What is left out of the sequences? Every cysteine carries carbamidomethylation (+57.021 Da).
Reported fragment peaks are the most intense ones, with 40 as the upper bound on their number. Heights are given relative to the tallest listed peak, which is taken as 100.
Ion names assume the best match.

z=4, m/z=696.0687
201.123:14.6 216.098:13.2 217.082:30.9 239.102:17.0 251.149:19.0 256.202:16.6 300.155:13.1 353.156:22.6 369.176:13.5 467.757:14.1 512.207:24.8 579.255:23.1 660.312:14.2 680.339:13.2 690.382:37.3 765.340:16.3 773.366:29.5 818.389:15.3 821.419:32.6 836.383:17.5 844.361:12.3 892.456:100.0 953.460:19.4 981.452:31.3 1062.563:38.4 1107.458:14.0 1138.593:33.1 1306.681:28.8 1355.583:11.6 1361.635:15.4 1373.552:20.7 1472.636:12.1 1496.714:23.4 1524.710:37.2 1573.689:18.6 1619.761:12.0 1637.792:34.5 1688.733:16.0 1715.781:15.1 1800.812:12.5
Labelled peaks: 579.255 y6 | 836.383 y9 +GSL | 1373.552 y14 | 1472.636 y15 +V | 1573.689 y16 +T | 844.361 y17(2+) +N | 1800.812 y18 +L | 216.098 b2 +TN | 353.156 b3 +H | 660.312 b6 +IGH | 818.389 b8 +TG | 981.452 b9 +Y | 953.460 a9
First choice: TNHIGHTGYLNTVTVSPDGSLCASGGK, carrying a calcium ion in place of two protons (+37.947 Da) at an undetermined site
Certainty: tentative
Observed mass: 2780.246 Da

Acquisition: The sample was obtained from Mus musculus. Recorded for this sample: strain: NOD; material: pancreatic islets. Protein cleavage by trypsin. Analysis was carried out on timsTOF. These are deconvoluted peaks, so an ion of higher charge, the precursor included, can appear at its 1+ m/z.